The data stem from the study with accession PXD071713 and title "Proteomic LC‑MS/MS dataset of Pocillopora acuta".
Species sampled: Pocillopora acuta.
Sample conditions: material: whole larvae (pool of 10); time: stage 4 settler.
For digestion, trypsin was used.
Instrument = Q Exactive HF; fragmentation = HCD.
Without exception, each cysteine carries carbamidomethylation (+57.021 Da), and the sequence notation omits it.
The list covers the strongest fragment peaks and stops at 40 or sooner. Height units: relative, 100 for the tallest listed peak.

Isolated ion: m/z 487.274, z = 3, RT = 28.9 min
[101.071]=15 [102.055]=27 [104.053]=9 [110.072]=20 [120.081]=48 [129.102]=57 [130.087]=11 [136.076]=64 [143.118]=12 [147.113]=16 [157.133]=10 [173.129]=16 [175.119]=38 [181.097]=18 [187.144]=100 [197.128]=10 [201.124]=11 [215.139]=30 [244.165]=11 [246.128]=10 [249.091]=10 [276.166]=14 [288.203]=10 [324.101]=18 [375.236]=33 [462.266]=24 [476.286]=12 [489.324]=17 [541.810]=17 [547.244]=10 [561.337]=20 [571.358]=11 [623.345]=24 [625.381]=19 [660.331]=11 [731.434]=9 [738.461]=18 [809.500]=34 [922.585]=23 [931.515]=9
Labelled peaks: 147.113: y1+ +K | 244.165: y2+ +P | 625.381: y6+ | 738.461: y7+ +L | 809.500: y8+ +A | 922.585: y9+ +L | 541.810: y10++ +C | 623.345: y11++ +Y | 215.139: b2+ +TL | 129.102: y1-H2O+ | 130.087: y1-NH3+ | 276.166: y5-NH3++ | 197.128: b2-H2O+ | 187.144: a2+ | 324.101: int. YC | 136.076: imm. Y
Candidate sequences:
  TLYCLALGRPAPK [99%]
PTMs: only the fixed ones
Intensity explained: 53%
Backbone bonds with an ion: 8 of 12
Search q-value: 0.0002
Measured neutral mass: 1458.800 Da